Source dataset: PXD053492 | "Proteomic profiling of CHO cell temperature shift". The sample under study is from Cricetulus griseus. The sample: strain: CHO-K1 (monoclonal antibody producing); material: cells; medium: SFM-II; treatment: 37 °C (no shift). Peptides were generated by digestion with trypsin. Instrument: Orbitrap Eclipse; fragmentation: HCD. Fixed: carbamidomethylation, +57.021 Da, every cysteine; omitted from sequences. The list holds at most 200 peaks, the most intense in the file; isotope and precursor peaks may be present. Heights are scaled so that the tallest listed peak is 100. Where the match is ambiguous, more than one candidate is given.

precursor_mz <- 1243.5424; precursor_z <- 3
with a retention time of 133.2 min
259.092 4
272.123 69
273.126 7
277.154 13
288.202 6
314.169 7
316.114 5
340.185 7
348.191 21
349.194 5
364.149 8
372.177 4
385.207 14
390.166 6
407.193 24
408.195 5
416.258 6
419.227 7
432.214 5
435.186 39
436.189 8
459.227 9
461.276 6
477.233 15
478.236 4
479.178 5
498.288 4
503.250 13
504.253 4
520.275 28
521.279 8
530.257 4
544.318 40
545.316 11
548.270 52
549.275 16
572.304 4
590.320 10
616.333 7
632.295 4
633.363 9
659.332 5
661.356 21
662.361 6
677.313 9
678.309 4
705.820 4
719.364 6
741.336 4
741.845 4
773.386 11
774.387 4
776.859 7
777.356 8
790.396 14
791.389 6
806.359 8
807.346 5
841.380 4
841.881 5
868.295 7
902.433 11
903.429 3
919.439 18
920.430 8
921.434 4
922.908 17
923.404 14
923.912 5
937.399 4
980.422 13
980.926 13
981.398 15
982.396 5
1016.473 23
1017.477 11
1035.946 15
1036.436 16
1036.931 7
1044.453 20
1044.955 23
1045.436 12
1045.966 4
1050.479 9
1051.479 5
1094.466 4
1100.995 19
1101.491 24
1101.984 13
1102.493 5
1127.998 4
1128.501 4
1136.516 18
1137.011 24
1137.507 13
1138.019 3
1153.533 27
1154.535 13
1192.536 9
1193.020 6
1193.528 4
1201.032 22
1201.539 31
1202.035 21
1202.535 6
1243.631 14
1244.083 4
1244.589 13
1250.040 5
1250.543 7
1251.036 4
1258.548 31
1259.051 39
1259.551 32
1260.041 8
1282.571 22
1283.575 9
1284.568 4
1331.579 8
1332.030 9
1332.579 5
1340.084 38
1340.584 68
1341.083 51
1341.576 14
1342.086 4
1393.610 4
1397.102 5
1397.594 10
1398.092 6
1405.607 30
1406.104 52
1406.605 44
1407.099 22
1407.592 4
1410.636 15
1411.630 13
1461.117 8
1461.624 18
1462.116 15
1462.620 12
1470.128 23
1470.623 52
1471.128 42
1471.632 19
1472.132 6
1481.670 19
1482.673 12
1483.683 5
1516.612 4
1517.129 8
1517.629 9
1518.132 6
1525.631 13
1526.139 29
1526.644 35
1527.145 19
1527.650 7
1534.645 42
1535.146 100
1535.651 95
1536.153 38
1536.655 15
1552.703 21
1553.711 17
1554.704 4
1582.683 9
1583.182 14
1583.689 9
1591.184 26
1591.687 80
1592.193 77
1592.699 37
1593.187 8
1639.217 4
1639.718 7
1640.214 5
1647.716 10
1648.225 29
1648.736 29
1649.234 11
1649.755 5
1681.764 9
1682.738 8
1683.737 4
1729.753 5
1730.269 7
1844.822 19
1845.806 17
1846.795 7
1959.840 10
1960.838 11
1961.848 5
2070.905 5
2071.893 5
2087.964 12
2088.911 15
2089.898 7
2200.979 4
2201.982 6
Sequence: AEAYLIEEMYDEAIQDYEAAQEHNENDQQIR
How sure: 99%
Alternatives: none in contention
Mass error: -4.5 ppm | Order taken from the database: A1-A3, N26-D27, I30-R31
Assignments: 1535.146: y25^2 M+1, 1535.651: y25^2 M+2, 1591.687: y26^2 M+1, 1592.193: y26^2 M+2, 272.123: b3, 1340.584: y22^2 M+1, 1406.104: y23^2 M+1, 548.270: b5, 1470.623: y24^2 M+1, 1341.083: y22^2 M+2, 1406.605: y23^2 M+2, 1471.128: y24^2 M+2, 1534.645: y25^2, 544.318: y4, 435.186: b4, 1259.051: y21^2 M+1, 1536.153: y25^2 M+3, 1340.084: y22^2, 1592.699: y26^2 M+3, 1526.644: y25-NH3^2 M+1, 1259.551: y21^2 M+2, 1258.548: y21^2, 1201.539: y20^2 M+1, 1405.607: y23^2, 1526.139: y25-NH3^2, 1648.736: y27^2 M+2, 1648.225: y27^2 M+1, 520.275: a5, 1153.533: y9, 1591.184: y26^2, 407.193: a4, 1137.011: y19^2 M+1, 1101.491: y18^2 M+1, 1016.473: y8, 1044.955: y17^2 M+1, 1470.128: y24^2, 1282.571: y10, 1201.032: y20^2, 1407.099: y23^2 M+3, 348.191: int. AYL, 1552.703: y13, 1202.035: y20^2 M+2, 661.356: b6, 1044.453: y17^2, 1527.145: y25-NH3^2 M+2, 1471.632: y24^2 M+3, 1481.670: y12, 1844.822: y15, 1100.995: y18^2, 1461.624: y24-H2O^2 M+1, 919.439: b8, 1136.516: y19^2, 1553.711: y13 M+1, 922.908: y15^2, 549.275: b5 M+1, 1035.946: y17-NH3^2, 1410.636: y11, 477.233: int. EAYL, 1462.116: y24-H2O^2 M+2, 1341.576: y22^2 M+3, 1583.182: y26-NH3^2 M+1, 923.404: y15^2 M+1, 790.396: b7, 1411.630: y11 M+1, 980.422: y16^2, 980.926: y16^2 M+1, 1137.507: y19^2 M+2, 1154.535: y9 M+1, 1525.631: y25-H2O^2, 1101.984: y18^2 M+2, 277.154: int. YL, 1462.620: y24-H2O^2 M+3, 1482.673: y12 M+1, 1017.477: y8 M+1, 773.386: y6, 902.433: y7, 1649.234: y27^2 M+3, 1960.838: y16 M+1, 1959.840: y16, 1647.716: y27^2, 1397.594: y23-NH3^2 M+1, 1283.575: y10 M+1, 1681.764: y14, 1582.683: y26-NH3^2, 1050.479: b9, 1583.689: y26-NH3^2 M+2, 633.363: a6, 436.189: b4 M+1, 364.149: int. EAY, 1331.579: y22-NH3^2, 1461.117: y24-H2O^2, 777.356: y13^2 M+1, 521.279: a5 M+1, 1639.718: y27-NH3^2 M+1, 1250.543: y21-NH3^2 M+1, 314.169: int. EAI, 273.126: b3 M+1, 776.859: y13^2, 1527.650: y25-NH3^2 M+3, 662.361: b6 M+1, 416.258: y3, 1398.092: y23-NH3^2 M+2, 1202.535: y20^2 M+3, 2201.982: y18 M+1, 461.276: int. AYLI, 288.202: y2, 1397.102: y23-NH3^2, 1250.040: y21-NH3^2, 1102.493: y18^2 M+3, 1640.214: y27-NH3^2 M+2, 408.195: a4 M+1, 923.912: y15^2 M+2, 1051.479: b9 M+1, 841.881: y14^2 M+1, 349.194: int. AYL M+1, 316.114: int. DEA, 1483.683: y12 M+2, 479.178: int. YDEA, 1961.848: y16 M+2, 1554.704: y13 M+2, 530.257: b5-H2O, 741.336: y12^2, 774.387: y6 M+1, 2200.979: y18, 1128.501: y19-NH3^2 M+1, 705.820: y11^2, 259.092: int. EE, 1251.036: y21-NH3^2 M+2, 841.380: y14^2, 1284.568: y10 M+2, 1639.217: y27-NH3^2, 372.177: int. IEE, 1127.998: y19-NH3^2, 478.236: int. EAYL M+1, 1393.610: y11-NH3, 903.429: y7 M+1